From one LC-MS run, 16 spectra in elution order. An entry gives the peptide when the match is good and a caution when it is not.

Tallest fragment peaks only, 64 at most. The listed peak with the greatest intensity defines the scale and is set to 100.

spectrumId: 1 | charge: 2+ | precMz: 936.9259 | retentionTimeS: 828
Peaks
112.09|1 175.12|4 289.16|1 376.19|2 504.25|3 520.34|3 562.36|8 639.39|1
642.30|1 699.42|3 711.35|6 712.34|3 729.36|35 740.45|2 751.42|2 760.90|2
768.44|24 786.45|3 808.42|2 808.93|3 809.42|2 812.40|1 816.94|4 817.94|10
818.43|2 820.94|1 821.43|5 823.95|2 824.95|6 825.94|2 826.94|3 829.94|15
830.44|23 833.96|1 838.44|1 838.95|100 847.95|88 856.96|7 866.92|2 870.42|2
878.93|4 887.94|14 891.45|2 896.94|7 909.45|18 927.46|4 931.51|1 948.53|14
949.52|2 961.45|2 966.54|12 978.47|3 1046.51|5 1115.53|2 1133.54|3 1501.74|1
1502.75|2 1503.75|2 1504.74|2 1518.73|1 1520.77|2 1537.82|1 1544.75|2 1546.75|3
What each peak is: 175.12 (y1); 289.16 (y2); 376.19 (y3); 504.25 (y4); 729.36 (y6); 562.36 (b2); 699.42 (b3); 711.35 (y6-18); 712.34 (y6-17); 812.40 (y7-98); 909.45 (y8-98); 768.44 (b4-98); 1046.51 (b6-98); 887.94 (p-98^2); 112.09 (immonium R-17)
Likeliest peptide: (+304.21)-TRHS(+79.97)PT(+79.97)PQQSNR
Certainty: 99%
Theoretical neutral mass: 1871.8365 Da
Bond coverage: 7 of 11
Observed mass: 1871.837 Da

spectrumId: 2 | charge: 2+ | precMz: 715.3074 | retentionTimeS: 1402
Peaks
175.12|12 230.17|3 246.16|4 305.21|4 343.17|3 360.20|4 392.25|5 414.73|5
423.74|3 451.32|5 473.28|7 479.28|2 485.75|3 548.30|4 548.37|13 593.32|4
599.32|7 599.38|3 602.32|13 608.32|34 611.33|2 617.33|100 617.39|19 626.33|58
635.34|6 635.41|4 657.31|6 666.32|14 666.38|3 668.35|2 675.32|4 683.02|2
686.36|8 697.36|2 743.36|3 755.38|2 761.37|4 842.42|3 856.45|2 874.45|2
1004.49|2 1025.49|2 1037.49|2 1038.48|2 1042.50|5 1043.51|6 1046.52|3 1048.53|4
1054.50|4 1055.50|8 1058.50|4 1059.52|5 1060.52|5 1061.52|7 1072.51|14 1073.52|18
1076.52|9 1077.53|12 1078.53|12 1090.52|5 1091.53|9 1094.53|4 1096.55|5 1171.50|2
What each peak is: 175.12 (y1); 246.16 (y2); 360.20 (y3); 473.28 (y4); 392.25 (b1); 479.28 (b2); 343.17 (y3-17); 599.32 (y6-98); 686.36 (y7-98); 548.30 (b3-98); 635.34 (b4-98); 666.32 (p-98^2); 305.21 (cleaved tag)
Likeliest peptide: (+304.21)-SSS(+79.97)SGS(+79.97)LNAR
Certainty: 80%
Close rivals: (+304.21)-SSS(+79.97)S(+79.97)GSLNAR 5%
Observed mass: 1428.600 Da

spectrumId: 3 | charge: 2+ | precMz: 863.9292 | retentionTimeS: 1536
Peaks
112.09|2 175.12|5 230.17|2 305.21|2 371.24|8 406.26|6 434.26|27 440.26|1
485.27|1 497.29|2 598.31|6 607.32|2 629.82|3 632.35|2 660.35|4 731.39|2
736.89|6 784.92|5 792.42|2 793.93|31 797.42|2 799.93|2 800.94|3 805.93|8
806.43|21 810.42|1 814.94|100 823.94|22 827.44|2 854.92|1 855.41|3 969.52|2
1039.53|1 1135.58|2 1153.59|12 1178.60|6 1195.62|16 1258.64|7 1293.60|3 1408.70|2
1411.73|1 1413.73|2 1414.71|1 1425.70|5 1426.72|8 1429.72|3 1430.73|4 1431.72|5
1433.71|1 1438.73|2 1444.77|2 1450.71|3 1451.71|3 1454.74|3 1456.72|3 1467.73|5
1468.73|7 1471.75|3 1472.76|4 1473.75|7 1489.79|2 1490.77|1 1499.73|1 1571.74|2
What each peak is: 175.12 (y1); 371.24 (y3); 1293.60 (y12); 434.26 (b1); 660.35 (b3); 731.39 (b4); 440.26 (y4-98); 497.29 (y5-98); 827.44 (y8-98); 969.52 (y10-98); 485.27 (y10-98^2); 1195.62 (y12-98); 598.31 (y12-98^2); 1258.64 (b10-98); 629.82 (b10-98^2); 406.26 (a1); 632.35 (a3); 814.94 (p-98^2); 854.92 (p-18^2); 855.41 (p-17^2); 112.09 (immonium R-17); 305.21 (cleaved tag)
Likeliest peptide: (+304.21)-EPEAASSRGS(+79.97)PVR
Certainty: 98%
Theoretical neutral mass: 1725.8372 Da
Bond coverage: 5 of 12
Observed mass: 1725.844 Da

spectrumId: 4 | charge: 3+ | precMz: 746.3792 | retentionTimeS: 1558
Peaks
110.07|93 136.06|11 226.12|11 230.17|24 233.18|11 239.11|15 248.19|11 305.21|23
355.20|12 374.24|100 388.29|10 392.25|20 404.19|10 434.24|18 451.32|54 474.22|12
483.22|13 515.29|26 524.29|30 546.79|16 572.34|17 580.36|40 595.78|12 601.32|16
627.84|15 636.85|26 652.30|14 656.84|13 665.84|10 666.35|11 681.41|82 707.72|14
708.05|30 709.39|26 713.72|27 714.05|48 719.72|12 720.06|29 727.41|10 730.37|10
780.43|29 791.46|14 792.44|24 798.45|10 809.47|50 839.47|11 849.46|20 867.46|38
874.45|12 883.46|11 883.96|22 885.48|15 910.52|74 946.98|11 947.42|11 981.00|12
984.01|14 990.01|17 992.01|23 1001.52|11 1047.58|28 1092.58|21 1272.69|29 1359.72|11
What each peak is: 451.32 (y1); 580.36 (y2); 681.41 (y3); 809.47 (y4); 910.52 (y5); 1047.58 (y6); 524.29 (y6^2); 1272.69 (y8); 636.85 (y8^2); 1359.72 (y9); 883.46 (y13^2); 404.19 (b4^2); 483.22 (b6^2); 595.78 (b8^2); 791.46 (y4-18); 792.44 (y4-17); 515.29 (y6-18^2); 627.84 (y8-18^2); 874.45 (y13-18^2); 572.34 (b3-98); 652.30 (b3-18); 709.39 (b4-98); 355.20 (b4-98^2); 780.43 (b5-98); 867.46 (b6-98); 947.42 (b6-18); 434.24 (b6-98^2); 474.22 (b6-18^2); 1092.58 (b8-98); 546.79 (b8-98^2); 665.84 (b10-98^2); 713.72 (p-98^3); 226.12 (PQ internal); 239.11 (TH internal); 110.07 (immonium H); 305.21 (cleaved tag); 666.35 (b10-98^2 13C); 714.05 (p-98^3 13C); 883.96 (y13^2 13C)
Likeliest peptide: (+304.21)-S(+79.97)PTHASPQHTQTEK(+304.21)
Certainty: 90%
Close rivals: (+304.21)-SPT(+79.97)HASPQHTQTEK(+304.21) 5%
Theoretical neutral mass: 2236.1135 Da
Bond coverage: 10 of 13
Observed mass: 2236.116 Da

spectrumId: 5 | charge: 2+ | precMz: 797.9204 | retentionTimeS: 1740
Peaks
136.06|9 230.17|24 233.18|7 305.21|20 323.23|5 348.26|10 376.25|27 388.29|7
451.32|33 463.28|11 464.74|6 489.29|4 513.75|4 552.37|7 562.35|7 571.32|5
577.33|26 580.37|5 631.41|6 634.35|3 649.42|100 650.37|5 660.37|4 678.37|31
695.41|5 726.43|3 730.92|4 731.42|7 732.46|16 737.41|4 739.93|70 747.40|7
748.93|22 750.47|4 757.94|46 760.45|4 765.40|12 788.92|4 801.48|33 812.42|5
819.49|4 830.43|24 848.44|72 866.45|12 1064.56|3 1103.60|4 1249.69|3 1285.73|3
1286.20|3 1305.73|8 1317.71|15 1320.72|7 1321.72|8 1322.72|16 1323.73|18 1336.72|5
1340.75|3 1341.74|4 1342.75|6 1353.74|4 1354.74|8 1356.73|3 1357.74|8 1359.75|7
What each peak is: 451.32 (y1); 552.37 (y2); 649.42 (y3); 830.43 (y4); 376.25 (b1); 463.28 (b2); 577.33 (b3); 678.37 (b4); 765.40 (b5); 631.41 (y3-18); 732.46 (y4-98); 812.42 (y4-18); 819.49 (y5-98); 660.37 (b4-18); 747.40 (b5-18); 848.44 (b6-98); 348.26 (a1); 737.41 (a5); 748.93 (p-98^2); 788.92 (p-18^2); 305.21 (cleaved tag)
Likeliest peptide: (+304.21)-ASNTST(+79.97)PTK(+304.21)
Certainty: 98%
Theoretical neutral mass: 1593.8260 Da
Bond coverage: 8 of 8
Observed mass: 1593.826 Da

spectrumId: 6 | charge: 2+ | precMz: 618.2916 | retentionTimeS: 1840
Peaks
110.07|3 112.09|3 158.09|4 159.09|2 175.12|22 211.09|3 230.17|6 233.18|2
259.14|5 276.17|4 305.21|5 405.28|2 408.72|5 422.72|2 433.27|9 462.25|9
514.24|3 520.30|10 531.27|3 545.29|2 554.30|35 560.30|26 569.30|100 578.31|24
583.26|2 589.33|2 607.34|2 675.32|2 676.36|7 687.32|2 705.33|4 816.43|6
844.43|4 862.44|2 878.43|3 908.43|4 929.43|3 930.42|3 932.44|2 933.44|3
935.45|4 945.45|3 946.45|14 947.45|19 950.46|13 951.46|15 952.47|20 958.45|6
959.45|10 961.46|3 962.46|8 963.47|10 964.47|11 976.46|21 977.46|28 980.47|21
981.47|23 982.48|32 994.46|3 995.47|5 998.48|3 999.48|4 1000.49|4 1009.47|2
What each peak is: 175.12 (y1); 276.17 (y2); 462.25 (y3); 433.27 (b1); 520.30 (b2); 607.34 (b3); 158.09 (y1-17); 259.14 (y2-17); 531.27 (y4-98); 705.33 (y6-98); 589.33 (b3-18); 676.36 (b4-98); 862.44 (b5-98); 405.28 (a1); 569.30 (p-98^2); 112.09 (immonium R-17); 159.09 (immonium W); 305.21 (cleaved tag)
Likeliest peptide: (+304.21)-QSSS(+79.97)WTR
Certainty: 95%
Theoretical neutral mass: 1234.5668 Da
Bond coverage: 6 of 6
Observed mass: 1234.569 Da

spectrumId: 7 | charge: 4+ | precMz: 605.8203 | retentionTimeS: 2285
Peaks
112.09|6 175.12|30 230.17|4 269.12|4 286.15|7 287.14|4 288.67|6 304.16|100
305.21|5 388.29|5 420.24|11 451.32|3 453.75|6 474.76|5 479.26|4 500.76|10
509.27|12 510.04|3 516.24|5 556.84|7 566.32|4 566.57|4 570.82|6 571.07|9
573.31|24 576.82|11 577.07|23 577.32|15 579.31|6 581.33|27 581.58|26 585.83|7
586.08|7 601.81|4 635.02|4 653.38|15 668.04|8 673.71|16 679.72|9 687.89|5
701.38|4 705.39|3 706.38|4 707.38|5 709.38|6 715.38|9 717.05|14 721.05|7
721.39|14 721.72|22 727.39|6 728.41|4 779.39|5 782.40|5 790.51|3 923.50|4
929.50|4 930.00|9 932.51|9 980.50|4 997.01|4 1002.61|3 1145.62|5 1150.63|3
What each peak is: 175.12 (y1); 304.16 (y2); 516.24 (y4); 653.38 (y8^2); 420.24 (b1); 288.67 (b2^2); 705.39 (b3); 474.76 (b5^2); 668.04 (b11^3); 706.38 (b12^3); 286.15 (y2-18); 287.14 (y2-17); 509.27 (b6-98^2); 687.89 (b9-98^2); 581.33 (p-98^4); 790.51 (PFLK(+304.21) internal); 112.09 (immonium R-17); 305.21 (cleaved tag); 581.58 (p-98^4 13C)
Likeliest peptide: (+304.21)-DRESRS(+79.97)PFLK(+304.21)PDER
Certainty: 98%
Theoretical neutral mass: 2419.2506 Da
Bond coverage: 9 of 13
Observed mass: 2419.252 Da

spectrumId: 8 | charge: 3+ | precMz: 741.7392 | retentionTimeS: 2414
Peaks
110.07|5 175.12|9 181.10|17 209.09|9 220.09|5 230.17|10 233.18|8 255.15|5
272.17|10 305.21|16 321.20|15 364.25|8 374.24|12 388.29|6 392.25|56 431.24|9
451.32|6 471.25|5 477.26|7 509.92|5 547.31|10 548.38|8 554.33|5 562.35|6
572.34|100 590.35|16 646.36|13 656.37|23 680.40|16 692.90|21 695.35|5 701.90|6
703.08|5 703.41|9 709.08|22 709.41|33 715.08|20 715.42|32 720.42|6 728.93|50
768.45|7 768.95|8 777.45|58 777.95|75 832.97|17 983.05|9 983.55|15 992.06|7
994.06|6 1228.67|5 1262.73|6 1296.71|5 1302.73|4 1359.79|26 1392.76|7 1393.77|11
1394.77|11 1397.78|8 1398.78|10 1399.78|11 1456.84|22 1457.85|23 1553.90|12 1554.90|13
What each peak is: 175.12 (y1); 272.17 (y2); 656.37 (y6); 1262.73 (y9); 1359.79 (y10); 680.40 (y10^2); 1456.84 (y11); 728.93 (y11^2); 1553.90 (y12); 777.45 (y12^2); 392.25 (b1); 255.15 (y2-17); 720.42 (y11-17^2); 768.45 (y12-18^2); 768.95 (y12-17^2); 572.34 (b3-98); 364.25 (a1); 709.08 (p-98^3); 305.21 (cleaved tag); 709.41 (p-98^3 13C); 777.95 (y12^2 13C); 1457.85 (y11 13C); 1554.90 (y12 13C)
Likeliest peptide: (+304.21)-SPT(+79.97)PPPSSK(+304.21)PSSIPR
Certainty: 98%
Theoretical neutral mass: 2222.1957 Da
Bond coverage: 8 of 14
Observed mass: 2222.196 Da

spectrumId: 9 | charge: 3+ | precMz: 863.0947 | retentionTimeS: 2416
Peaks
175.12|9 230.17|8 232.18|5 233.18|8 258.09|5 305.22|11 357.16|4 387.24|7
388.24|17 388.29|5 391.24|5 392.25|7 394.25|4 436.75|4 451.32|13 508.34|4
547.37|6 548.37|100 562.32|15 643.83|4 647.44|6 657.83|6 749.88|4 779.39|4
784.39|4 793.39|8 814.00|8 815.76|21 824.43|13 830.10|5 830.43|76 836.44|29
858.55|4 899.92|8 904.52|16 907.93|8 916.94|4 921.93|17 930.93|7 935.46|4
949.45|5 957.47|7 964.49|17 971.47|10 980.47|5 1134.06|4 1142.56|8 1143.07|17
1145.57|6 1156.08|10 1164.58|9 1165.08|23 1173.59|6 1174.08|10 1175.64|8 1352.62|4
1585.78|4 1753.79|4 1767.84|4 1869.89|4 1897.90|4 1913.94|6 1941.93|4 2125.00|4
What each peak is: 451.32 (y1); 548.37 (y2); 647.44 (y3); 904.52 (y5); 1175.64 (y8); 964.49 (y15^2); 392.25 (b1); 562.32 (b3-98); 436.75 (b6-98^2); 657.83 (b10-98^2); 749.88 (b12-98^2); 1585.78 (b13-98); 793.39 (b13-98^2); 921.93 (b15-98^2); 1941.93 (b16-98); 971.47 (b16-98^2); 830.43 (p-98^3); 258.09 (PC(+57.02) internal); 357.16 (PC(+57.02)V internal); 305.22 (cleaved tag)
Likeliest peptide: (+304.21)-STS(+79.97)GPRPGC(+57.02)QPSSPC(+57.02)VPK(+304.21)
Certainty: 80%
Close rivals: (+304.21)-ST(+79.97)SGPRPGC(+57.02)QPSSPC(+57.02)VPK(+304.21) 15%
Observed mass: 2586.262 Da

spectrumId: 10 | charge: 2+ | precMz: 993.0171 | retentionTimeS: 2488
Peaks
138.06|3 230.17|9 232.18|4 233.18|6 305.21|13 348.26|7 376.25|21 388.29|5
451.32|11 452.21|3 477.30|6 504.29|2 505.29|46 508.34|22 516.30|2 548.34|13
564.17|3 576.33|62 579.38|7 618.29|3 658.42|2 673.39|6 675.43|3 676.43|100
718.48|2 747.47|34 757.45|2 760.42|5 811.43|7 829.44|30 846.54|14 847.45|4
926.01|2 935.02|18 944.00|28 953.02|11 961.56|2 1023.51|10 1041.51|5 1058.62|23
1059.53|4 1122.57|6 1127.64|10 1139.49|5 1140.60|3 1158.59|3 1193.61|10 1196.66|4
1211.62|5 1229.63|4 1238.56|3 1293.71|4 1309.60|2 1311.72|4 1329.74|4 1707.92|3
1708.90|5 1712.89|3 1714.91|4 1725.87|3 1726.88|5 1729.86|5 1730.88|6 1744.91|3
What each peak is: 451.32 (y1); 508.34 (y2); 579.38 (y3); 676.43 (y4); 747.47 (y5); 846.54 (y6); 961.56 (y7); 1058.62 (y8); 376.25 (b1); 505.29 (b2); 576.33 (b3); 673.39 (b4); 760.42 (b5); 1139.49 (b8); 1238.56 (b9); 1309.60 (b10); 658.42 (y4-18); 1127.64 (y9-98); 1311.72 (y11-98); 829.44 (b6-98); 1041.51 (b8-98); 1211.62 (b10-98); 348.26 (a1); 477.30 (a2); 548.34 (a3); 564.17 (PSS(+79.97)PD internal); 305.21 (cleaved tag)
Likeliest peptide: (+304.21)-AEAPSS(+79.97)PDVAPAGK(+304.21)
Certainty: 99%
Theoretical neutral mass: 1984.0164 Da
Bond coverage: 13 of 13
Observed mass: 1984.020 Da

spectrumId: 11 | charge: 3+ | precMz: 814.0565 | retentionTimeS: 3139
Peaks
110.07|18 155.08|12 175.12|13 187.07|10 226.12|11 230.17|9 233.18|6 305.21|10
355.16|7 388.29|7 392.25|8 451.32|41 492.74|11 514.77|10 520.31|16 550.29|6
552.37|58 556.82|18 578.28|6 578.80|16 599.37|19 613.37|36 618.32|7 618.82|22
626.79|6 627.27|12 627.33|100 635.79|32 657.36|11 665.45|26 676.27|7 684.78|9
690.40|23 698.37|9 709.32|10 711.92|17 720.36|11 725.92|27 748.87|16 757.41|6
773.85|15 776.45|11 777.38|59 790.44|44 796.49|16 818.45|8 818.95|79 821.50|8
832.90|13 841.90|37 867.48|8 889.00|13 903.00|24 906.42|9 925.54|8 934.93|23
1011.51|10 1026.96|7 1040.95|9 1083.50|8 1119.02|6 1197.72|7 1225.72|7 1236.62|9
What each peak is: 451.32 (y1); 552.37 (y2); 665.45 (y3); 796.49 (y4); 925.54 (y5); 392.25 (b1); 520.31 (b2); 657.36 (b3); 684.78 (b10^2); 492.74 (b7-98^2); 578.28 (b9-98^2); 635.79 (b10-98^2); 676.27 (b10-17^2); 709.32 (b11-98^2); 773.85 (b12-98^2); 110.07 (immonium H); 305.21 (cleaved tag)
Likeliest peptide: (+304.21)-SQHS(+79.97)SGNGNDFEMITK(+304.21)
Certainty: 60%
Close rivals: (+304.21)-SQHSS(+79.97)GNGNDFEMITK(+304.21) 35%
Observed mass: 2439.148 Da

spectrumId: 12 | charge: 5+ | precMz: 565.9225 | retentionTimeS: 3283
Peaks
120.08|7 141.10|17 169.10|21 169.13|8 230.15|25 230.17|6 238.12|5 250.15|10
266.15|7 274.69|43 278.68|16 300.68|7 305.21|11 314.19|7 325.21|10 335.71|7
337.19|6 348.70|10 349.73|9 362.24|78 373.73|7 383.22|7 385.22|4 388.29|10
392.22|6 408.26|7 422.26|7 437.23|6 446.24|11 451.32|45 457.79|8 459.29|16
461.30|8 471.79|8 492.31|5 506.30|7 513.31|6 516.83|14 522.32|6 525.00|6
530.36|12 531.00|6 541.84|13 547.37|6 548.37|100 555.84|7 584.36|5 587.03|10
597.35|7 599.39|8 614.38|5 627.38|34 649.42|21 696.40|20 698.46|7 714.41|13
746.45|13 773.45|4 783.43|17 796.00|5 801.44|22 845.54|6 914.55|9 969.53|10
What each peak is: 451.32 (y1); 548.37 (y2); 274.69 (y2^2); 649.42 (y3); 325.21 (y3^2); 845.54 (y5); 362.24 (b1); 459.29 (b2); 627.38 (b4); 714.41 (b5); 801.44 (b6); 969.53 (b8); 530.36 (y2-18); 457.79 (y6-98^2); 796.00 (y9-98^2); 696.40 (b5-18); 783.43 (b6-18); 599.39 (a4); 773.45 (a6); 141.10 (PA-28 internal); 169.10 (PA internal); 266.15 (PPA internal); 337.19 (PAPA internal); 698.46 (PAPK(+304.21) internal); 120.08 (immonium F); 305.21 (cleaved tag)
Likeliest peptide: (+304.21)-GPPASSPAPAPK(+304.21)FS(+79.97)PVTPK(+304.21)
Certainty: 99%
Theoretical neutral mass: 2824.5710 Da
Bond coverage: 10 of 18
Observed mass: 2824.576 Da

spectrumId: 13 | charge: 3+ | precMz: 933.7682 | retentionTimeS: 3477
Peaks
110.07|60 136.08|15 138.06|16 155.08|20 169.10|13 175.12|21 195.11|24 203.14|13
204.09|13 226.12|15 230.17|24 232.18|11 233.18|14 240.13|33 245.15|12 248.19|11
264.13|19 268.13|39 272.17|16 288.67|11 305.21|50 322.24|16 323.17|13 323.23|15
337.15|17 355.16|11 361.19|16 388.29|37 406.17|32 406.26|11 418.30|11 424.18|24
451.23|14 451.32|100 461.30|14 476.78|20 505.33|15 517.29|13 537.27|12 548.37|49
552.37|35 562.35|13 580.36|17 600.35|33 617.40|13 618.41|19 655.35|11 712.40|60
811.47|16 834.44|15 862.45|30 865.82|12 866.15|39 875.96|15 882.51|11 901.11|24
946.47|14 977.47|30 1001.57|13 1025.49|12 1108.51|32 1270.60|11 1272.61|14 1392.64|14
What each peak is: 175.12 (y1); 272.17 (y2); 600.35 (y6); 862.45 (y8); 977.47 (y9); 1108.51 (y10); 1392.64 (y12); 655.35 (b7-98^2); 901.11 (p-98^3); 110.07 (immonium H); 305.21 (cleaved tag)
Likeliest peptide: (+304.21)-S(+79.97)K(+304.21)GESDDFHMDFDSAVAPR
Certainty: 50%
Close rivals: (+304.21)-SK(+304.21)GES(+79.97)DDFHMDFDSAVAPR 40%
Observed mass: 2798.283 Da

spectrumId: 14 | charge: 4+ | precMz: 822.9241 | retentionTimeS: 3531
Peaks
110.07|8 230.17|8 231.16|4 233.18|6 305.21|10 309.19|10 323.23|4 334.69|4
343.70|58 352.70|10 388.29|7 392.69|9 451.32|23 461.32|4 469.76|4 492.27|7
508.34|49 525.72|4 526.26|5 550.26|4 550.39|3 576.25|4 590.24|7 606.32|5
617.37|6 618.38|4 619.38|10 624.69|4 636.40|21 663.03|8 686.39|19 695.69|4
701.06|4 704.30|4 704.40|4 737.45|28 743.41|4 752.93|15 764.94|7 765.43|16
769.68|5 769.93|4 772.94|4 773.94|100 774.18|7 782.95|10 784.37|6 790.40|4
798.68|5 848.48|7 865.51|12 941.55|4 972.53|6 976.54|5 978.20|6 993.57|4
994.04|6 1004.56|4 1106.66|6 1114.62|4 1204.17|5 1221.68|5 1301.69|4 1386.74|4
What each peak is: 451.32 (y1); 508.34 (y2); 636.40 (y3); 737.45 (y4); 865.51 (y5); 993.57 (y6); 1221.68 (y8); 941.55 (y11^2); 1204.17 (y16^2); 461.32 (b1); 231.16 (b1^2); 525.72 (b6^2); 590.24 (b7^2); 704.30 (b9^2); 619.38 (y3-17); 848.48 (y5-17); 976.54 (y6-17); 617.37 (b3-98); 309.19 (b3-98^2); 784.37 (b4-98); 392.69 (b4-98^2); 526.26 (PAELD internal); 305.21 (cleaved tag)
Likeliest peptide: (+304.21)-RSS(+79.97)S(+79.97)PAELDLK(+304.21)DDLQQTQGK(+304.21)
Certainty: 50%
Close rivals: (+304.21)-RS(+79.97)SS(+79.97)PAELDLK(+304.21)DDLQQTQGK(+304.21) 45%
Observed mass: 3287.667 Da

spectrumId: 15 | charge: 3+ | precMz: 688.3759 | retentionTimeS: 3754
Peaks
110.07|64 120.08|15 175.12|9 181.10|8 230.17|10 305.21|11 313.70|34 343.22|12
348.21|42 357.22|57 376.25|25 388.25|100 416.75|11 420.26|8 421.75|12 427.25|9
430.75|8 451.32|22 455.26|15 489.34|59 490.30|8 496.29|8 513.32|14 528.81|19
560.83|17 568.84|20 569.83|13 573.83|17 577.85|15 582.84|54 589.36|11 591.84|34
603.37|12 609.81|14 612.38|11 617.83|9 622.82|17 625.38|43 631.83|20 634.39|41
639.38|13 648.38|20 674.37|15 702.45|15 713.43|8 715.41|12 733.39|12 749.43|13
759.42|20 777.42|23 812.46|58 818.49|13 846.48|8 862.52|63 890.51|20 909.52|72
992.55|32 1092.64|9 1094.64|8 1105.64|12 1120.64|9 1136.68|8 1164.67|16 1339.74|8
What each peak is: 175.12 (y1); 513.32 (y4); 715.41 (y6); 812.46 (y7); 909.52 (y8); 455.26 (y8^2); 376.25 (b1); 489.34 (b2); 313.70 (b3^2); 713.43 (b4); 357.22 (b4^2); 430.75 (b5^2); 496.29 (y4-17); 992.55 (y9-98); 1105.64 (y10-98); 1339.74 (y12-98); 348.21 (b4-18^2); 421.75 (b5-18^2); 528.81 (b7-98^2); 110.07 (immonium H); 120.08 (immonium F); 305.21 (cleaved tag)
Likeliest peptide: (+304.21)-ALHSFIT(+79.97)PPTTPQLR
Certainty: 99%
Theoretical neutral mass: 2062.0937 Da
Bond coverage: 10 of 14
Observed mass: 2062.106 Da

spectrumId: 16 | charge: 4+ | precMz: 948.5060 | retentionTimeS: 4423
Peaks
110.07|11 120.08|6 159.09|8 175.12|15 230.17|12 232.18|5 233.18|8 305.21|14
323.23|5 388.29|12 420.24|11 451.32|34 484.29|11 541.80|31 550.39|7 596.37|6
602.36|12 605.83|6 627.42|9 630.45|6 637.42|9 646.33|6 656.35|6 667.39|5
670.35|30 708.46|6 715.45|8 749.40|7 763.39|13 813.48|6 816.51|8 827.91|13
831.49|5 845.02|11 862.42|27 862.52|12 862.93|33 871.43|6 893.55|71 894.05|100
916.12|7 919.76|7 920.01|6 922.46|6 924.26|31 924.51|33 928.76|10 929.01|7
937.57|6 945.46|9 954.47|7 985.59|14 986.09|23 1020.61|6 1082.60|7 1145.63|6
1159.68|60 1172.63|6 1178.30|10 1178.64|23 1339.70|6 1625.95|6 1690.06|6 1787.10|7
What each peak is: 175.12 (y1); 602.36 (y6); 715.45 (y7); 862.52 (y8); 1159.68 (y11); 845.02 (y13^2); 893.55 (y14^2); 985.59 (y16^2); 420.24 (b1); 484.29 (b3^2); 1082.60 (b4); 541.80 (b4^2); 605.83 (b5^2); 1339.70 (b6); 670.35 (b6^2); 763.39 (b7^2); 827.91 (b8^2); 862.42 (b9-98^2); 954.47 (b11-98^2); 627.42 (PPK(+304.21) internal); 120.08 (immonium F); 159.09 (immonium W); 305.21 (cleaved tag); 862.93 (b9-98^2 13C); 894.05 (y14^2 13C); 986.09 (y16^2 13C)
Likeliest peptide: (+304.21)-DK(+304.21)DDQEWES(+79.97)PSPPK(+304.21)PTVFISGVIAR
Certainty: 95%
Theoretical neutral mass: 3789.9800 Da
Bond coverage: 15 of 24
Observed mass: 3789.995 Da

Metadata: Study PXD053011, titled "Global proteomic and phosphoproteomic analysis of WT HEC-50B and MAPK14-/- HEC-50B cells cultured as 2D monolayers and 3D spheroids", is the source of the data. In terms of species, the sample is from Homo sapiens. CSK lysis, reduction/alkylation, LysC/trypsin digestion, TMTpro 16plex labelling, pooling, high pH reversed-phase fractionation, Fe-NTA phosphopeptide enrichment; nanoLC on Aurora C18, 100 min gradient, Orbitrap Exploris 480 turboTMTpro, HCD. For digestion, trypsin was used. Acquired on Orbitrap Exploris 480 with HCD.